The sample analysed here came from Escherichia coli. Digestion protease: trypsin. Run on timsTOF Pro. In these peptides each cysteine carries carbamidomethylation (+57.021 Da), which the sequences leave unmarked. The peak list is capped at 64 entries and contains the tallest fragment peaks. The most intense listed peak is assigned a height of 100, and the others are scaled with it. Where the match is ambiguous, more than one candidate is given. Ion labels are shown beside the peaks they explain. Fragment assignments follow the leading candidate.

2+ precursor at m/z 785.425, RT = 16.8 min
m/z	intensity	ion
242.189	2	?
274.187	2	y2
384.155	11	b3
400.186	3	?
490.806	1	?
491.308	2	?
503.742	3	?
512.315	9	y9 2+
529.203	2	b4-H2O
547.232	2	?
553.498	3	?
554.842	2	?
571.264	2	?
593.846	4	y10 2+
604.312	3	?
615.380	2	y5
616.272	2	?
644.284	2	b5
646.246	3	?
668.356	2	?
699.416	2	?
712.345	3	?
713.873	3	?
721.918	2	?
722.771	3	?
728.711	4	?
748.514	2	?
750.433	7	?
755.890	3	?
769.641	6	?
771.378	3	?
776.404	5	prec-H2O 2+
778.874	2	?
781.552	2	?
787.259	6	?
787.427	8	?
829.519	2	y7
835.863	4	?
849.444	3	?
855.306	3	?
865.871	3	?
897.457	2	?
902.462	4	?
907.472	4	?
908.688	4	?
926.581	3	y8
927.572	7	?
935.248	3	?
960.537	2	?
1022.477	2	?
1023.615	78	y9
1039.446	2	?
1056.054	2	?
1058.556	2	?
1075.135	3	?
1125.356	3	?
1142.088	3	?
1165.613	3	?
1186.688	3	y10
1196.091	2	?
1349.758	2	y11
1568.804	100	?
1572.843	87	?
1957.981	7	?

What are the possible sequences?
GYYYPPTLLLDVR
ID confidence: very strong, 99%
Other contenders: none found

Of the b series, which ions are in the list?
b3 and b5.